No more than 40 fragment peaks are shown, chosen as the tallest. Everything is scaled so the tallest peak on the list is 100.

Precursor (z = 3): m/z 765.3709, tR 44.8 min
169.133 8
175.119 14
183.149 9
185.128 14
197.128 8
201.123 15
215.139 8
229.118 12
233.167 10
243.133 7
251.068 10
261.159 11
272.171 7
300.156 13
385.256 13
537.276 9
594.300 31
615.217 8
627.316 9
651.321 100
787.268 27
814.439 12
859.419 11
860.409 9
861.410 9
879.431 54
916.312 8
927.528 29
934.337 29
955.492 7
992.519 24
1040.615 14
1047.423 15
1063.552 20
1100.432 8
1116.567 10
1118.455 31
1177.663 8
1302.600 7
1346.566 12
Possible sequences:
1) AIPDGSEEGDFLALDLGGTNFR 0.90
PTMs: none; Formula: C100H152N26O36; Error: +2.0 ppm; Matched intensity: 54%; Cleavages seen: 9 of 21; Neutral mass: 2293.091 Da
Assigned peaks: y1 at 175.119, b2 at 185.128, int. LD-28 at 201.123, int. LD at 229.118, int. FL-28 at 233.167, int. FL at 261.159, int. ALD at 300.156, y4 at 537.276, y5 at 594.300, y6 at 651.321, y8 at 879.431, y9 at 992.519, y10 at 1063.552, b11 at 1118.455

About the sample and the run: In terms of species, the sample is from Pocillopora acuta. Sample details: material: whole larvae (pool of 10); time: planula larva. Cleavage enzyme: trypsin. The instrument was Q Exactive HF, and the fragmentation method was HCD.